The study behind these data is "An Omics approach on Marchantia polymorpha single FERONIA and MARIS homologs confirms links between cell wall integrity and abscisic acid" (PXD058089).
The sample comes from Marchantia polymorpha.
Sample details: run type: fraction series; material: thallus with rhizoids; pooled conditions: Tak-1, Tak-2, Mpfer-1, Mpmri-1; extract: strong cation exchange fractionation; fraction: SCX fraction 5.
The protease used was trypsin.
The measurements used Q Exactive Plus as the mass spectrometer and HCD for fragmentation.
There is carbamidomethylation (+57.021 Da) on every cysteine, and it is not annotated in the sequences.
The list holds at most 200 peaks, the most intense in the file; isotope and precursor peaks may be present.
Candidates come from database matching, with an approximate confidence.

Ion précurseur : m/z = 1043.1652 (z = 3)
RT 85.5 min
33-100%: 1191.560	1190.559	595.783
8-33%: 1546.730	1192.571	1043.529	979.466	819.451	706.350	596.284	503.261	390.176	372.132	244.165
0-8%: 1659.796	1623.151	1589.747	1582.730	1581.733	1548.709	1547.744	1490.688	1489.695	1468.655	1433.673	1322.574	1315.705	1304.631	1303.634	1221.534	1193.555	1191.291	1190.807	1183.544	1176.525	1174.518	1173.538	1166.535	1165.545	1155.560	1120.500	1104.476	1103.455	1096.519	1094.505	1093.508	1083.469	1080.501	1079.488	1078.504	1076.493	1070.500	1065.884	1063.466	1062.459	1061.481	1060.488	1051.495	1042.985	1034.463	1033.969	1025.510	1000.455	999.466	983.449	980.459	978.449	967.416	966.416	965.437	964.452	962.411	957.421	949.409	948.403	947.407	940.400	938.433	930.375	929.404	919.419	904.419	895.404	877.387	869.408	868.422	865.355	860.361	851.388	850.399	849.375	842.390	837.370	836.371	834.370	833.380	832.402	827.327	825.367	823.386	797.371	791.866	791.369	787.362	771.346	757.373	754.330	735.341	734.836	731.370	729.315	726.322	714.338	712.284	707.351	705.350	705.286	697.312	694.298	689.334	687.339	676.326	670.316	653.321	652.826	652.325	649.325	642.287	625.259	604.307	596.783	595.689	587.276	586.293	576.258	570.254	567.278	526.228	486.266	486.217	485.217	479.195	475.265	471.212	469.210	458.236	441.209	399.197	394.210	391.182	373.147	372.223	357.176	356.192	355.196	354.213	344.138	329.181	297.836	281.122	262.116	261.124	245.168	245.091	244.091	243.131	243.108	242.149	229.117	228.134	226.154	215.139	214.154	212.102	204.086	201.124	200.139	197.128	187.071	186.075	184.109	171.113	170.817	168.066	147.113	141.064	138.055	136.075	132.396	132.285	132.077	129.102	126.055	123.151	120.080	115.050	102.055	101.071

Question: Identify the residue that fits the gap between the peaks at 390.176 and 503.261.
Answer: The match is leucine or isoleucine (L/I): gap 113.085, residue mass 113.084.

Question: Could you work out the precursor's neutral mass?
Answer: With 1.00728 as the proton mass, (m/z − 1.00728) × 3 = 3126.474 Da.

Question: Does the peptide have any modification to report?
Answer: No reportable modification.

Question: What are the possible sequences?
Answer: FNQLTTYDLSGNNLGGEIPNCIGYNQPK, confident

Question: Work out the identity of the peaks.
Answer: 1190.559 is y10, 1191.560 is y10 isotope, 595.783 is y10 2+, 706.350 is y6, 596.284 is y10 2+ isotope, 390.176 is b3, 244.165 is y2, 1546.730 is y14, 1192.571 is y10 2nd isotope, 503.261 is b4, 372.132 is internal-PNC, 979.466 is y8, 652.325 is y11 2+, 120.080 is imm. F, 1303.634 is y11, 101.071 is imm. Q, 1173.538 is y10-NH3, 1093.508 is y9, 707.351 is y6 isotope, 604.307 is b5, 1547.744 is y14 isotope, 587.276 is b5-NH3, 262.116 is b2, 244.091 is internal-GGE, 1304.631 is y11 isotope, 212.102 is internal-PN, 243.108 is internal-NQ, 129.102 is y1-H2O, 851.388 is b7-NH3, 596.783 is y10 2+ 2nd isotope, 485.217 is internal-IPNC, 649.325 is y5, 486.266 is y4, 652.826 is y11 2+ isotope, 357.176 is internal-LGGE, 136.075 is imm. Y, 1096.519 is b9, 850.399 is b7-H2O, 373.147 is b3-NH3, 147.113 is y1, 228.134 is internal-NL, 242.149 is internal-QL, 1094.505 is y9 isotope, 586.293 is b5-H2O, 1468.655 is b13, 475.265 is a4, 983.449 is b8, 372.223 is y3, 687.339 is b6-H2O, 187.071 is internal-GE, 355.196 is y3-NH3, 966.416 is b8-NH3, 356.192 is internal-NQL, 1433.673 is y26 2+, 1489.695 is y13, 868.422 is b7, 965.437 is b8-H2O, 486.217 is internal-IPNC isotope, 1166.535 is b10-NH3, 391.182 is b3 isotope, 1165.545 is b10-H2O, 399.197 is internal-GNNL, 1490.688 is y13 isotope, 197.128 is internal-LT-H2O, 967.416 is b8-NH3 isotope, 245.091 is b2-NH3, 171.113 is internal-LG, 1659.796 is y15, 229.117 is internal-DL, 200.139 is internal-NL-CO, 354.213 is y3-H2O, 964.452 is y18-NH3 2+, 226.154 is y2-H2O, 184.109 is internal-PN-CO, 115.050 is internal-GG, 102.055 is imm. E, 245.168 is y2 isotope, 201.124 is internal-LS, 215.139 is internal-LT, 214.154 is internal-QL-CO, 705.350 is b6

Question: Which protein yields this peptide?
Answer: Leucine-rich repeat-containing N-terminal plant-type domain-containing protein (AXG93_4874s1330, A0A176WEU5), residues 253 to 280; number of other genes with the same peptide: 1.

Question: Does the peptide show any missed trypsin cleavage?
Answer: Missed sites: 0.